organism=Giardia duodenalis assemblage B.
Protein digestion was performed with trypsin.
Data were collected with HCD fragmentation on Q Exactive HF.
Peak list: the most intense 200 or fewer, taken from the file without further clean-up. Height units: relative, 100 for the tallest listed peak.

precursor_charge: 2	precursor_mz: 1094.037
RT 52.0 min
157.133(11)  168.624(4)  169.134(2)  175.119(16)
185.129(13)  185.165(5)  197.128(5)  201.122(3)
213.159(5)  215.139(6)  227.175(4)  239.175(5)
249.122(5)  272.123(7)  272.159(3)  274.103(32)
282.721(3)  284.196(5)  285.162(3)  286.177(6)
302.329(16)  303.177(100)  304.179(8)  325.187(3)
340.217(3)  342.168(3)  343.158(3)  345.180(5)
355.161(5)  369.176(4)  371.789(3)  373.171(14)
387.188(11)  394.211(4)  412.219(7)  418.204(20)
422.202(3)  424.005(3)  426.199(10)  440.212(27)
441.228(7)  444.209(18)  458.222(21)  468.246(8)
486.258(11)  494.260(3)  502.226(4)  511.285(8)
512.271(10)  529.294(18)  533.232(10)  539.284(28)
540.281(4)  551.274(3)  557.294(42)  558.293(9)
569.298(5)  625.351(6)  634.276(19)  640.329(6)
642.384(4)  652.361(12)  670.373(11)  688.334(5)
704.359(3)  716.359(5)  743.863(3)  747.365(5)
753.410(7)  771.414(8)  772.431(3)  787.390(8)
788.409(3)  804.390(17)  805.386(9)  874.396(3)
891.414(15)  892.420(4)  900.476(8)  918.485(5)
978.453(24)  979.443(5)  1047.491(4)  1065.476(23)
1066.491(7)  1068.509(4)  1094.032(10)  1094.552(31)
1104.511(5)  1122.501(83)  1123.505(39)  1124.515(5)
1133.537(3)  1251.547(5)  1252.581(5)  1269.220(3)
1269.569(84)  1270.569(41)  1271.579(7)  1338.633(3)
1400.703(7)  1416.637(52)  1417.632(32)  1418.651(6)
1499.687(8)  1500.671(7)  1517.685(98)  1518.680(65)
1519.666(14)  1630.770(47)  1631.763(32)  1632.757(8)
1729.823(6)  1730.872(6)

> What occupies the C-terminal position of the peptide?
The residue is arginine (R).

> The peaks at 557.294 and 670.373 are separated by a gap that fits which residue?
That is a gap of 113.079, so it matches leucine or isoleucine (L/I) (residue mass 113.084).

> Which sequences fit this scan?
  ALTGDVITFFGSSSGLTDDQR (almost certain)

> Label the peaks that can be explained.
- a2, 157.133
- y1, 175.119
- b2, 185.129
- VI-CO internal, 185.165
- LT-H2O internal, 197.128
- VI internal, 213.159
- LT internal, 215.139
- TF internal, 249.122
- GDV internal, 272.123
- LTG internal, 272.159
- TGD internal, 274.103
- b3, 286.177
- y2, 303.177
- y2 M+1, 304.179
- b4-H2O, 325.187
- TGDV internal, 373.171
- LTGD internal, 387.188
- y3, 418.204
- b5-H2O, 440.212
- b5, 458.222
- a6, 529.294
- y4, 533.232
- b6-H2O, 539.284
- b6, 557.294
- b6 M+1, 558.293
- y5, 634.276
- a7, 642.384
- b7-H2O, 652.361
- b7, 670.373
- y6, 747.365
- b8-H2O, 753.410
- b8, 771.414
- y7, 804.390
- y7 M+1, 805.386
- y8-NH3, 874.396
- y8, 891.414
- y8 M+1, 892.420
- b9-H2O, 900.476
- b9, 918.485
- y9, 978.453
- y10, 1065.476
- parent²⁺, 1094.032
- y11-H2O, 1104.511
- y11, 1122.501
- y11 M+1, 1123.505
- y11 M+2, 1124.515
- y12-H2O, 1251.547
- y12, 1269.569
- y12 M+1, 1270.569
- y12 M+2, 1271.579
- y13, 1416.637
- y13 M+1, 1417.632
- y14-H2O, 1499.687
- y14-NH3, 1500.671
- y14, 1517.685
- y14 M+1, 1518.680
- y15, 1630.770
- y15 M+1, 1631.763
- y15 M+2, 1632.757
- y16, 1729.823